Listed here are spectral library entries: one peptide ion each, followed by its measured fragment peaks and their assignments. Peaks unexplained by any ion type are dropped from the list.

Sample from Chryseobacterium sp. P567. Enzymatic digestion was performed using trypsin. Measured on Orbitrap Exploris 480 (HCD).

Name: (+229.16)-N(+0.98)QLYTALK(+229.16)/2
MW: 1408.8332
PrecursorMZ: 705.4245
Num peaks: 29
136.0755 4 immonium Y
230.1700 41 cleaved tag
242.1500 2 int QL
345.1969 100 b(1)
376.2756 27 y(1)
445.2597 2 a(2)
473.2553 16 b(2)
489.3596 15 y(2)
558.3444 6 a(3)
560.3964 13 y(3)
586.3390 10 b(3)
661.4442 18 y(4)
696.4198 6 precursor-H2O++
696.9122 4 precursor-NH3++
721.4081 4 a(4)
749.4022 11 b(4)
822.4541 2 a(5)
824.5062 16 y(5)
832.4373 3 b(5)-H2O
850.4499 8 b(5)
893.4884 2 a(6)
903.4750 2 b(6)-H2O
921.4863 12 b(6)
937.5898 11 y(6)
1006.5800 2 a(7)
1034.5709 9 b(7)
1047.6388 4 y(7)-H2O
1048.6234 8 y(7)-NH3
1065.6492 49 y(7)
ID confidence: 99%

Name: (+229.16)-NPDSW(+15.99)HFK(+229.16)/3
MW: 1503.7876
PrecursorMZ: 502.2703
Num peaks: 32
110.0710 100 immonium H
120.0805 4 immonium F
213.0869 1 int PD
230.1700 23 cleaved tag
257.1393 4 int HF-CO
285.1343 4 int HF
300.1186 2 int PDS
312.1448 2 int W(+15.99)H-CO
316.2180 3 a(1)
330.7050 21 y(3)++
340.1403 2 int W(+15.99)H
344.2130 24 b(1)
376.2755 39 y(1)
409.1618 1 int SW(+15.99)H-H2O
427.1718 1 int SW(+15.99)H
431.7427 2 y(4)++
441.2647 2 b(2)
475.2585 4 y(5)++
491.7322 3 b(6)++
496.2667 1 precursor-H2O+++
523.3436 78 y(2)
556.2924 36 b(3)
572.2883 2 y(7)-H2O++
581.2974 5 y(7)++
615.3290 5 a(4)
625.3136 19 b(4)-H2O
643.3242 44 b(4)
660.4027 24 y(3)
817.4022 14 a(5)
827.3873 6 b(5)-H2O
845.3972 28 b(5)
982.4562 1 b(6)
ID confidence: 90%

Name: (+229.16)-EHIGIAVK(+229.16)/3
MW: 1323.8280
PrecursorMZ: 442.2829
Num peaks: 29
110.0710 13 immonium H
143.1177 15 int IG-CO
157.1331 2 int IA-CO
171.1126 5 int IG
185.1282 1 int IA
230.1701 25 cleaved tag
238.1755 1 y(2)++
242.1496 2 int GIA
248.6392 17 b(2)++
305.1816 7 b(3)++
331.2180 3 a(1)
333.6922 44 b(4)++
359.2126 22 b(1)
376.2756 56 y(1)
390.2341 6 b(5)++
425.7529 3 b(6)++
468.2767 14 a(2)
475.3439 39 y(2)
478.2591 1 b(2)-H2O
496.2714 100 b(2)
546.3808 57 y(3)
581.3611 3 a(3)
609.3555 7 b(3)
659.4652 8 y(4)
666.3766 32 b(4)
716.4861 22 y(5)
751.4670 2 a(5)
779.4619 2 b(5)
850.4969 2 b(6)
ID confidence: 99%

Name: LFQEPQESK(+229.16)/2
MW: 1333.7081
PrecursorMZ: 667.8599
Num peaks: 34
120.0806 18 immonium F
198.1235 3 int PQ-CO
226.1186 10 int PQ
230.1135 8 int QE-CO
230.1701 11 cleaved tag
233.1647 23 a(2)
240.0977 6 int QE-H2O
258.1083 18 int QE
261.1598 13 b(2)
276.1341 11 int FQ
337.1508 3 int QEP-H2O
351.7028 5 y(4)-H2O++
355.1613 5 int QEP
360.7084 1 y(4)++
376.2757 14 y(1)
389.2185 13 b(3)
400.2298 1 y(5)-H2O++
400.7212 7 y(5)-NH3++
405.1767 4 int FQE
409.2345 24 y(5)++
463.3077 26 y(2)
518.2612 3 b(4)
528.7798 3 y(7)-H2O++
574.3407 4 y(3)-H2O
592.3501 26 y(3)
702.4003 1 y(4)-H2O
703.3826 5 y(4)-NH3
720.4083 12 y(4)
799.4504 3 y(5)-H2O
817.4603 100 y(5)
928.4932 8 y(6)-H2O
946.5028 11 y(6)
1057.5356 4 y(7)-NH3
1074.5635 3 y(7)
ID confidence: 99%